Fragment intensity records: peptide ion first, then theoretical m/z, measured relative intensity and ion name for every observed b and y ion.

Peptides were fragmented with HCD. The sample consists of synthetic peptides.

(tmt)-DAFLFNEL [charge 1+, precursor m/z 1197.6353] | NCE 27
x=345.197 y=0.24 b1
x=375.187 y=0.01 y3
x=416.234 y=0.26 b2
x=522.256 y=0.02 y4
x=563.303 y=0.72 b3
x=676.387 y=1.00 b4
x=782.408 y=0.01 y6
x=823.455 y=0.68 b5
x=853.445 y=0.02 y7
x=937.498 y=0.35 b6
x=1066.541 y=0.56 b7

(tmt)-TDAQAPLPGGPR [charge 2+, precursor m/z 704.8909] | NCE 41
x=175.119 y=0.16 y1
x=272.172 y=0.11 y2
x=329.193 y=0.09 y3
x=331.218 y=0.20 b1
x=386.215 y=0.05 y4
x=446.245 y=1.00 b2
x=483.267 y=0.46 y5
x=517.282 y=0.39 b3
x=596.352 y=0.04 y6
x=645.341 y=0.88 b4
x=693.404 y=0.51 y7
x=716.378 y=0.92 b5
x=764.441 y=0.27 y8
x=813.430 y=0.23 b6
x=892.500 y=0.13 y9
x=926.514 y=0.25 b7
x=963.537 y=0.91 y10
x=1078.564 y=0.21 y11
x=1080.589 y=0.03 b9
x=1137.610 y=0.02 b10

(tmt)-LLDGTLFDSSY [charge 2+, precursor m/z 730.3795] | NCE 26
x=182.081 y=0.13 y1
x=269.113 y=0.24 y2
x=343.254 y=0.02 b1
x=356.145 y=0.05 y3
x=456.338 y=0.04 b2
x=471.172 y=0.03 y4
x=571.365 y=0.08 b3
x=618.241 y=0.04 y5
x=628.387 y=0.04 b4
x=729.434 y=0.41 b5
x=731.325 y=0.01 y6
x=842.518 y=1.00 b6
x=989.587 y=0.35 b7
x=1104.614 y=0.38 b8
x=1191.646 y=0.25 b9
x=1278.678 y=0.05 b10

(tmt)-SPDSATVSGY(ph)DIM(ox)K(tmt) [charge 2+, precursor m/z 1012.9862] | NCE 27
x=317.202 y=0.75 b1
x=376.276 y=0.37 y1
x=523.311 y=0.14 y2
x=529.282 y=1.00 b3
x=616.314 y=0.09 b4
x=636.395 y=0.33 y3
x=687.351 y=0.22 b5
x=788.399 y=0.15 b6
x=854.889 y=0.12 y13++
x=887.467 y=0.30 b7
x=974.499 y=0.09 b8
x=1051.473 y=0.10 y6
x=1138.505 y=0.25 y7
x=1237.574 y=0.06 y8
x=1338.621 y=0.06 y9
x=1389.577 y=0.17 b11
x=1496.691 y=0.21 y11
x=1708.770 y=0.13 y13

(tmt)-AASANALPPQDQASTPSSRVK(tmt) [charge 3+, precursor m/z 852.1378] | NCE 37
x=301.207 y=0.15 b1
x=372.244 y=0.13 b2
x=376.276 y=0.10 y1
x=451.785 y=0.09 y6++
x=459.276 y=0.14 b3
x=475.344 y=0.04 y2
x=502.309 y=0.06 y7++
x=530.314 y=0.16 b4
x=545.825 y=0.05 y8++
x=581.343 y=0.03 y9++
x=644.357 y=0.49 b5
x=645.372 y=0.40 y10++
x=702.886 y=0.02 y11++
x=715.394 y=1.00 b6
x=766.915 y=0.05 y12++
x=815.442 y=0.24 y13++
x=828.478 y=0.81 b7
x=863.968 y=0.84 y14++
x=902.562 y=0.16 y6
x=920.510 y=0.04 y15++
x=1003.610 y=0.04 y7
x=1090.642 y=0.09 y8
x=1161.679 y=0.07 y9
x=1289.737 y=0.09 y10
x=1404.764 y=0.03 y11
x=1629.876 y=0.04 y13
x=1726.929 y=0.04 y14

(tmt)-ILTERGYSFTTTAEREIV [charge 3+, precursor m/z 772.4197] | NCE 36
x=118.086 y=0.18 y1
x=231.170 y=1.00 y2
x=343.254 y=0.95 b1
x=421.768 y=0.91 b5++
x=450.279 y=0.18 b6++
x=456.338 y=0.50 b2
x=516.314 y=0.68 y4
x=531.811 y=0.09 b7++
x=575.327 y=0.32 b8++
x=645.357 y=0.23 y5
x=648.861 y=0.45 b9++
x=699.385 y=0.64 b10++
x=716.394 y=0.68 y6
x=800.433 y=0.68 b12++
x=815.415 y=0.64 y14++
x=817.441 y=0.55 y7
x=835.951 y=0.68 b13++
x=900.472 y=0.82 b14++
x=918.489 y=0.68 y8
x=930.460 y=0.27 y16++
x=987.002 y=0.68 y17++
x=1019.537 y=0.68 y9
x=1166.605 y=0.32 y10
x=1253.637 y=0.27 y11
x=1473.722 y=0.27 y13

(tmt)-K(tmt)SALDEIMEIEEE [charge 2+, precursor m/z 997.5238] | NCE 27
x=148.060 y=0.04 y1
x=277.103 y=0.05 y2
x=406.146 y=0.03 y3
x=519.230 y=0.03 y4
x=551.829 y=0.10 b6++
x=587.428 y=0.03 b1
x=608.371 y=0.20 b7++
x=648.272 y=0.02 y5
x=673.891 y=0.22 b8++
x=738.413 y=1.00 b9++
x=745.497 y=0.01 b3
x=779.313 y=0.02 y6
x=794.955 y=0.56 b10++
x=858.581 y=0.03 b4
x=859.476 y=0.56 b11++
x=923.997 y=0.36 b12++
x=973.608 y=0.07 b5
x=1102.651 y=0.04 b6
x=1215.735 y=0.06 b7
x=1346.775 y=0.04 b8
x=1475.818 y=0.04 b9
x=1588.902 y=0.02 b10

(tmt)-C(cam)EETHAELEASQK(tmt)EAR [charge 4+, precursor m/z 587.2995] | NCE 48
x=175.119 y=0.45 y1
x=246.156 y=0.60 y2
x=375.199 y=0.04 y3
x=390.201 y=0.50 b1
x=430.761 y=0.02 y5++
x=443.700 y=0.39 b5++
x=474.277 y=0.06 y6++
x=479.219 y=0.18 b6++
x=509.796 y=0.16 y7++
x=519.243 y=0.70 b2
x=543.740 y=0.18 b7++
x=574.317 y=0.13 y8++
x=600.282 y=0.04 b8++
x=630.859 y=0.14 y9++
x=648.286 y=1.00 b3
x=664.803 y=0.02 b9++
x=695.380 y=0.12 y10++
x=730.899 y=0.13 y11++
x=732.457 y=0.02 y4
x=749.334 y=0.75 b4
x=886.393 y=0.01 b5
x=947.547 y=0.04 y6
x=1018.584 y=0.05 y7
x=1147.627 y=0.04 y8
x=1260.711 y=0.01 y9

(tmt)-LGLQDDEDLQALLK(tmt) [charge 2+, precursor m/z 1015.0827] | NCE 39
x=343.254 y=0.49 b1
x=376.276 y=1.00 y1
x=400.276 y=0.47 b2
x=489.360 y=0.47 y2
x=513.360 y=0.29 b3
x=602.444 y=0.24 y3
x=641.418 y=0.19 b4
x=673.481 y=0.22 y4
x=756.445 y=0.27 b5
x=801.540 y=0.09 y5
x=871.472 y=0.23 b6
x=914.624 y=0.16 y6
x=1000.515 y=0.07 b7
x=1029.651 y=0.04 y7
x=1115.542 y=0.35 b8
x=1158.693 y=0.05 y8
x=1228.626 y=0.08 b9
x=1273.720 y=0.04 y9
x=1356.684 y=0.07 b10
x=1388.747 y=0.02 y10
x=1427.722 y=0.04 b11
x=1540.806 y=0.01 b12

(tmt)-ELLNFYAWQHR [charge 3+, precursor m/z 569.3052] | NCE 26
x=175.119 y=0.12 y1
x=220.622 y=0.02 y3++
x=312.178 y=0.15 y2
x=313.662 y=0.15 y4++
x=349.180 y=0.18 y5++
x=359.213 y=0.02 b1
x=430.712 y=0.21 y6++
x=440.236 y=0.24 y3
x=472.297 y=0.21 b2
x=504.246 y=0.11 y7++
x=561.267 y=0.06 y8++
x=585.381 y=0.28 b3
x=626.316 y=0.62 y4
x=697.353 y=1.00 y5
x=699.424 y=0.95 b4
x=766.398 y=0.04 b10++
x=846.492 y=0.78 b5
x=860.416 y=0.43 y6
x=1007.485 y=0.10 y7
x=1009.556 y=0.10 b6
x=1080.593 y=0.19 b7
x=1121.528 y=0.02 y8
x=1266.672 y=0.01 b8
x=1394.731 y=0.02 b9